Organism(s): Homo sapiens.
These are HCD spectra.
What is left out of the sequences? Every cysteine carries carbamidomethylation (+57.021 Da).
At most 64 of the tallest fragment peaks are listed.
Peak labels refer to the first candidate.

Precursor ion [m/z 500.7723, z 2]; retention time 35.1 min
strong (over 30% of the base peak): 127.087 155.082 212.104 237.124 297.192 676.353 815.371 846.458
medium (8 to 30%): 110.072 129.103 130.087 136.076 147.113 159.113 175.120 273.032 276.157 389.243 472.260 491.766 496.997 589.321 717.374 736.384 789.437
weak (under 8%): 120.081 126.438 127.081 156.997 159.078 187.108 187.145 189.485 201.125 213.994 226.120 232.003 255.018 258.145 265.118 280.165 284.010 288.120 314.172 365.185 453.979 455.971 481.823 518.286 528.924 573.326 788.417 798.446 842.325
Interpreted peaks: 147.113 is y1, 276.157 is y2, 389.243 is y3, 518.286 is y4, 589.321 is y5, 676.353 is y6, 789.437 is y7, 846.458 is y8, 472.260 is y9++, 155.082 is b2, 212.104 is b3, 129.103 is y1-H2O, 130.087 is y1-NH3, 258.145 is y2-H2O, 127.087 is a2, 491.766 is prec-H2O++, 159.078 is internal SA, 201.125 is internal LS, 288.120 is internal SAE, 314.172 is internal AEI
Leading candidate: GPGLSAEIEK - confident, 99%
Modifications: none
Molecular formula: C43H73N11O16
Calculated mass: 999.5237 Da
Mass error: +6.4 ppm
From protein: Protein tyrosine phosphatase domain-containing protein 1 (PTPDC1, A2A3K4)
Location: 313-322
Taxon: Homo sapiens
Neutral mass: 999.530 Da